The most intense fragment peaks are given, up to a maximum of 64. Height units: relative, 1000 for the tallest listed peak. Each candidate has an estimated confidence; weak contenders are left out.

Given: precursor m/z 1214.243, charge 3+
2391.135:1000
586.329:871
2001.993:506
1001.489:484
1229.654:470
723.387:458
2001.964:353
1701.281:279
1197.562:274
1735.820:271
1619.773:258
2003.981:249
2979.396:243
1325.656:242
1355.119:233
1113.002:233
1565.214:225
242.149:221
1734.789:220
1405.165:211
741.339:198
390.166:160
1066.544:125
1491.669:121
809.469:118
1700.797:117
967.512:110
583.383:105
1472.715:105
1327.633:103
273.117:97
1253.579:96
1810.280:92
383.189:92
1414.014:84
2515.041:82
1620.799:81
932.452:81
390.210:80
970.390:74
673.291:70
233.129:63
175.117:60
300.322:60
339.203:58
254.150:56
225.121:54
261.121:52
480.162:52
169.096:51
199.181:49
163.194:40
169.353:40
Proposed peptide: LQSGQFGDVGFNPYEPAVDFFSGDVMIHPVTNR
Reliability: strong
Modified residues: none | Calculated mass: 3639.7093 Da | Explained intensity: 52% | Cleavages seen: 12 of 32 | Protein: Ribosome biogenesis protein BOP1 (BOP1, Q14137) | Observed mass: 3639.707 Da | Residues the ladder does not order: L1-Q2, S3-V9, G10-N12, P13-E15, P16-D19, S22-V25, M26-I27, P29-V30, T31-N32
Ions assigned:
| m/z | ion |
|---|---|
| 169.096 | int PA |
| 175.117 | y1 |
| 225.121 | b2-NH3 |
| 233.129 | int PY-CO |
| 242.149 | b2 |
| 261.121 | int PY |
| 273.117 | int QSG |
| 383.189 | int PAVD |
| 390.166 | int PYE |
| 390.210 | y3 |
| 586.329 | y5 |
| 723.387 | y6 |
| 932.452 | b9 |
| 967.512 | y8 |
| 1001.489 | y18++ |
| 1325.656 | y12 |
| 1355.119 | y24++ |
| 1472.715 | y13 |
| 1619.773 | y14 |
| 2001.993 | y18 |
| 2391.135 | y21 |

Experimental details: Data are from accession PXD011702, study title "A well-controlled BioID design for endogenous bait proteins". The biological material was derived from Homo sapiens. Sample conditions: strain: HCT116; material: cells; treatment: doxorubicin and biotin; dose: doxorubicin 1 µM; biotin 50 µM; time: 24 h; medium: McCoy's 5A with dialyzed FBS; extract: streptavidin enrichment of biotinylated proteins. Protease for the digest: trypsin. These spectra were measured on Q Exactive. Processing: isotope clusters collapsed and converted to charge 1; other peaks left as measured.